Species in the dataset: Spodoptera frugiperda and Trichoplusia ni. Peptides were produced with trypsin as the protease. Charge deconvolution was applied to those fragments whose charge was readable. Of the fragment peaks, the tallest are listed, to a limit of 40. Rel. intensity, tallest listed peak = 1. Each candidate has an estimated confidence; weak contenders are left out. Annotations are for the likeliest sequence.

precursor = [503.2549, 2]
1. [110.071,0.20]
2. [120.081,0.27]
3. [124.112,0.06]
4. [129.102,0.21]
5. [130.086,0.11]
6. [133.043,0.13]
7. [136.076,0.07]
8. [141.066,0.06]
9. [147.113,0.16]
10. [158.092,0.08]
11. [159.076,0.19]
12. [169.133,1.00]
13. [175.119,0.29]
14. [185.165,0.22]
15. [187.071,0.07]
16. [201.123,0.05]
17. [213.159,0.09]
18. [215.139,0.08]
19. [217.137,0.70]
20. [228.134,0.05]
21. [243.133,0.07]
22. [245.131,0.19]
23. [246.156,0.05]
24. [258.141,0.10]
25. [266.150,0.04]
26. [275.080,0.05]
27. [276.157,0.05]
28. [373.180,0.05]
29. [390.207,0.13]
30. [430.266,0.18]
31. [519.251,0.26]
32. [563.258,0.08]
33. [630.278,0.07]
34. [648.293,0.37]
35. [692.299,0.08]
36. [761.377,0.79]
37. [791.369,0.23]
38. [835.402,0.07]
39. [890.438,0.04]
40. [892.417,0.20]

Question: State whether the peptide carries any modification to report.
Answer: None.

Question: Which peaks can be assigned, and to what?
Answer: 158.092 [y1-NH3], 175.119 [y1], 215.139 [LE-CO internal], 217.137 [a2], 243.133 [LE internal], 245.131 [b2], 373.180 [y3-NH3], 390.207 [y3], 519.251 [y4], 630.278 [y5-H2O], 648.293 [y5], 761.377 [y6], 892.417 [y7]

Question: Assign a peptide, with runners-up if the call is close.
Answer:
- LMLEENTR	99%

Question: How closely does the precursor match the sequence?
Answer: Calculated m/z 503.2553 implies an error of -0.8 ppm.

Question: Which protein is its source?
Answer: Rho-associated protein kinase let-502 (LOC118273703, A0A9R0DTQ2, Spodoptera frugiperda), residues 856 to 863; it is shared, with other genes numbering 1.

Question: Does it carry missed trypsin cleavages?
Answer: The peptide contains none.